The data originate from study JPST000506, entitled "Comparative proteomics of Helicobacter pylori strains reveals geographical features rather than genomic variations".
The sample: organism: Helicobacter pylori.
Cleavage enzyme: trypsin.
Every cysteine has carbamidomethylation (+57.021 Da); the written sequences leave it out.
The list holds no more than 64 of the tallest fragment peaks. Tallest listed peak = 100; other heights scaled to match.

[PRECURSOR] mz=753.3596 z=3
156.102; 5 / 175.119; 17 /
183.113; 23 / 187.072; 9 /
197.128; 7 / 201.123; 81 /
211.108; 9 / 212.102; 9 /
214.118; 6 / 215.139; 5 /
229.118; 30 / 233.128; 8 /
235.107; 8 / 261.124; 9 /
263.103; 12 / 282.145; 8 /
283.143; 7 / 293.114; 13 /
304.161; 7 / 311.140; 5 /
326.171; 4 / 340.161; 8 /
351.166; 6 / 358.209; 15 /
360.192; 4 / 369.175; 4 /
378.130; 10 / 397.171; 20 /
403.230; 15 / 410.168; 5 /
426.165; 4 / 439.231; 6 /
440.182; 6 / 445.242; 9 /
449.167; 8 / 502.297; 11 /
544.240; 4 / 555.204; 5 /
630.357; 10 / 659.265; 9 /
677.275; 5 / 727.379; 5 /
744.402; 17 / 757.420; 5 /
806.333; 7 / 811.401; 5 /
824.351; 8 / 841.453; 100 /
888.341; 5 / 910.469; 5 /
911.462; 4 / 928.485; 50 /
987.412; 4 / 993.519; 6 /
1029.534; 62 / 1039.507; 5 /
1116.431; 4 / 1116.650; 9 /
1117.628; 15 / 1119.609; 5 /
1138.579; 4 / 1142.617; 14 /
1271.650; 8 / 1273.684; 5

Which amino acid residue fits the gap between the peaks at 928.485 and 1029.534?
The difference is 101.049, which corresponds to threonine (T), residue mass 101.048.

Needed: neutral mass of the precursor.
Multiplying (m/z − 1.00728) by 3 gives a neutral mass of 2257.057 Da.

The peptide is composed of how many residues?
The peptide is 19 residues long.

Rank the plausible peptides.
EVADFDFYEITSPNQVVER, 0.99

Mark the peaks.
y1 175.119 | int. AD 187.072 | int. IT-H2O 197.128 | a2 201.123 | b2-H2O 211.108 | int. PN 212.102 | int. IT 215.139 | b2 229.118 | int. DF-CO 235.107 | int. DF 263.103 | b3-H2O 282.145 | int. FY-CO 283.143 | int. YE 293.114 | y2 304.161 | int. FY 311.140 | int. PNQ 340.161 | int. DFD 378.130 | b4-H2O 397.171 | y3 403.230 | int. DFY 426.165 | int. PNQV 439.231 | int. FYE 440.182 | int. ADFD 449.167 | y4 502.297 | b5-H2O 544.240 | y5 630.357 | b6-H2O 659.265 | b6 677.275 | y6-NH3 727.379 | y6 744.402 | b7-H2O 806.333 | b7 824.351 | y7 841.453 | y8-H2O 910.469 | y8-NH3 911.462 | y8 928.485 | b8 987.412 | y9 1029.534 | y10 1142.617 | y11 1271.650

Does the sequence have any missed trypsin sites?
No missed cleavages.